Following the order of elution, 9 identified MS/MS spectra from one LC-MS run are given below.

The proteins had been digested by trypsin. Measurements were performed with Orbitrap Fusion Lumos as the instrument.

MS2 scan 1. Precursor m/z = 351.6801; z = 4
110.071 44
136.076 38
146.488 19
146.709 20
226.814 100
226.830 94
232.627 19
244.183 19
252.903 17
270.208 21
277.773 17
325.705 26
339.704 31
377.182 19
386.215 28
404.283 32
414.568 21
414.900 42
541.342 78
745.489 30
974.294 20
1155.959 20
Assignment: [TMTpro]-VHHAYDSDR 95%
Annotation:
110.071 → H immonium
136.076 → Y immonium
339.704 → b3++
377.182 → y3+
404.283 → b1+
541.342 → b2+

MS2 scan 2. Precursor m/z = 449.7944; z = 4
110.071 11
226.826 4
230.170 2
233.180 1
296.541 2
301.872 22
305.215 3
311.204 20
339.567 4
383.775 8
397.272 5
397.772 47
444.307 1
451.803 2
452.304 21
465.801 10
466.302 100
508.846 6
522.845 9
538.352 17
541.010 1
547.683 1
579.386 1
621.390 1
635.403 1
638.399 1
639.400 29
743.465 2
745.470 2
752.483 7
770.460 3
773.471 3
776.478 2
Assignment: [TMTpro]-GK[TMTpro]HIITSK[TMTpro] 99%
Annotation:
110.071 → H immonium
305.215 → tag ion
311.204 → b3+++
397.772 → b2++
466.302 → b3++
522.845 → b4++
538.352 → y2+
579.386 → b5++
621.390 → y3-H2O+
639.400 → y3+
752.483 → y4+

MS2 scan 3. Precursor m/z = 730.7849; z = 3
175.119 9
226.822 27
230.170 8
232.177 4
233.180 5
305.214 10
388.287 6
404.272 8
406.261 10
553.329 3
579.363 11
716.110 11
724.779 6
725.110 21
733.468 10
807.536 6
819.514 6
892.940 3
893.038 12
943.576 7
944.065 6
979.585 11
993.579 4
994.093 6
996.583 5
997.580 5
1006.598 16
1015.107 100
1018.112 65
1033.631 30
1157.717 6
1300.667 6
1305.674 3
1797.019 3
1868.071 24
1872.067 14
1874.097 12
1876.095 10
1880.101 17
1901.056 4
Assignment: [TMTpro]-TFTAK[TMTpro]PETVK[TMTpro]R 99%
Annotation:
175.119 → y1+
305.214 → tag ion
404.272 → y4++
406.261 → b1+
553.329 → b2+
579.363 → b5++
724.779 → prec-H2O+++
725.110 → prec-NH3+++
733.468 → y7++
807.536 → y4+
819.514 → y9++
893.038 → y10++
1033.631 → y6+
1157.717 → b5+

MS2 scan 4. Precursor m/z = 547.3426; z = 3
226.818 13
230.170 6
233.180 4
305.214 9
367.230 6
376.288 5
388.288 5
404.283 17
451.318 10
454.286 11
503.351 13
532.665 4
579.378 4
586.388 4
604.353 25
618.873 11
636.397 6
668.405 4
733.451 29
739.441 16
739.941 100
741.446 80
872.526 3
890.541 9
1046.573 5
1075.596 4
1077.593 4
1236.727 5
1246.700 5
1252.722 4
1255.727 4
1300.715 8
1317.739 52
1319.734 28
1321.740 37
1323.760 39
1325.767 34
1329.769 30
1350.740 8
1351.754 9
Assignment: [TMTpro]-VVTFRPGQK[TMTpro] 99%
Annotation:
305.214 → tag ion
367.230 → y4++
376.288 → a1+
404.283 → b1+
451.318 → y1+
454.286 → b5++
503.351 → b2+
579.378 → y2+
586.388 → b3-H2O+
618.873 → y8++
636.397 → y3+
733.451 → y4+
872.526 → y5-NH3+
890.541 → b5-NH3+
1236.727 → y8+

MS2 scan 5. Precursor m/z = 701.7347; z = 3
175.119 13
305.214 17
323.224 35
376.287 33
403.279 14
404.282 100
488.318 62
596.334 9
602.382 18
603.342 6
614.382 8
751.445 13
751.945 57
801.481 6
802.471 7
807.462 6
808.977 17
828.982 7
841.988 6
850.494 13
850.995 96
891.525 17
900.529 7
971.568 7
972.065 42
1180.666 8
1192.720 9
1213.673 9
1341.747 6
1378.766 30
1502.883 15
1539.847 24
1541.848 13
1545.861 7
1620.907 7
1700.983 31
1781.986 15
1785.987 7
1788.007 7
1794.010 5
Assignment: [TMTpro]-QYPLQLTGFHYK[TMTpro] 90%
Annotation:
305.214 → tag ion
596.334 → b2+
614.382 → y2+
751.445 → y3+

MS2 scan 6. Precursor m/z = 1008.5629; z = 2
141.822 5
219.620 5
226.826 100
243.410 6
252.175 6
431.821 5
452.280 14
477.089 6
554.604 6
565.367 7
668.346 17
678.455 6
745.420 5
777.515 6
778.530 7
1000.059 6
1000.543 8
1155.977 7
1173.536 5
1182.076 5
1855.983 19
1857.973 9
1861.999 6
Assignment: [TMTpro]-FLLVTQNIDNLHER 90%
Annotation:
452.280 → b1+
565.367 → b2+
668.346 → y5+
678.455 → b3+
777.515 → b4+
1000.059 → prec-NH3++

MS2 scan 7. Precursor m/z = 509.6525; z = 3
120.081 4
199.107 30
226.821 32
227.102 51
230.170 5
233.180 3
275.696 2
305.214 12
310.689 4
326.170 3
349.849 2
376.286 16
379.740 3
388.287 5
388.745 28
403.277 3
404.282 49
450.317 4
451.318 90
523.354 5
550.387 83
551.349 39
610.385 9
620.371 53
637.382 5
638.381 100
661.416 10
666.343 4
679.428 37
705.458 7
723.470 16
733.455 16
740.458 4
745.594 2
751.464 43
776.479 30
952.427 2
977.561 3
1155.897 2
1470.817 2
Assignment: [TMTpro]-VFSLPEVK[TMTpro] 99%
Annotation:
120.081 → F immonium
199.107 → internal PE-CO
227.102 → internal PE
275.696 → y2++
305.214 → tag ion
326.170 → internal PEV
376.286 → a1+
379.740 → y4-H2O++
388.745 → y4++
404.282 → b1+
451.318 → y1+
523.354 → a2+
550.387 → y2+
551.349 → b2+
610.385 → a3+
620.371 → b3-H2O+
638.381 → b3+
661.416 → y3-H2O+
679.428 → y3+
723.470 → a4+
733.455 → b4-H2O+
751.464 → b4+
776.479 → y4+
977.561 → b6+

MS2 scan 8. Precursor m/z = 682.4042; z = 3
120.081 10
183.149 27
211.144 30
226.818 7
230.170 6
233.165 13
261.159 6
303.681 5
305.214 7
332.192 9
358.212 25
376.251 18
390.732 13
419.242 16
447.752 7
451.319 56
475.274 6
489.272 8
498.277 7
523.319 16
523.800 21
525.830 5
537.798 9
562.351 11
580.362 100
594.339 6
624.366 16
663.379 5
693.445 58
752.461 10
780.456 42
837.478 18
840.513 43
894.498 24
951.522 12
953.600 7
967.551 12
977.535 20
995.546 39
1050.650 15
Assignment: [TMTpro]-AFTGVGGTPLFIEK[TMTpro] 99%
Annotation:
120.081 → F immonium
183.149 → internal PL-CO
211.144 → internal PL
233.165 → internal LF-CO
261.159 → internal LF
305.214 → tag ion
358.212 → internal PLF
376.251 → b1+
451.319 → y1+
523.319 → b2+
525.830 → y6++
562.351 → y2-H2O+
580.362 → y2+
624.366 → b3+
663.379 → b4-H2O+
693.445 → y3+
752.461 → a5+
780.456 → b5+
837.478 → b6+
840.513 → y4+
894.498 → b7+
953.600 → y5+
967.551 → a8+
977.535 → b8-H2O+
995.546 → b8+
1050.650 → y6+

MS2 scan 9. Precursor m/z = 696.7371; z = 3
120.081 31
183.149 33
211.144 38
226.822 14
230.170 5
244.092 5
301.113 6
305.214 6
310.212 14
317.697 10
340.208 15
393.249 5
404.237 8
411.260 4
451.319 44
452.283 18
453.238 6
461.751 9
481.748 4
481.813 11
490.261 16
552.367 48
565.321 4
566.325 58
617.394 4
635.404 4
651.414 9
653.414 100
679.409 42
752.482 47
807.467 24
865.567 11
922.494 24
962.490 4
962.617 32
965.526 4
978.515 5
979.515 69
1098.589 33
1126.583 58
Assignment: [TMTpro]-FNLQDGFPLVTTK[TMTpro] 99%
Annotation:
120.081 → F immonium
183.149 → internal PL-CO
211.144 → internal PL
244.092 → internal QD
301.113 → internal QDG
305.214 → tag ion
310.212 → internal PLV
411.260 → internal PLVT
451.319 → y1+
452.283 → b1+
481.813 → y6++
552.367 → y2+
566.325 → b2+
635.404 → y3-H2O+
651.414 → a3+
653.414 → y3+
679.409 → b3+
752.482 → y4+
807.467 → b4+
865.567 → y5+
922.494 → b5+
962.490 → b6-NH3+
962.617 → y6+
979.515 → b6+
1098.589 → a7+
1126.583 → b7+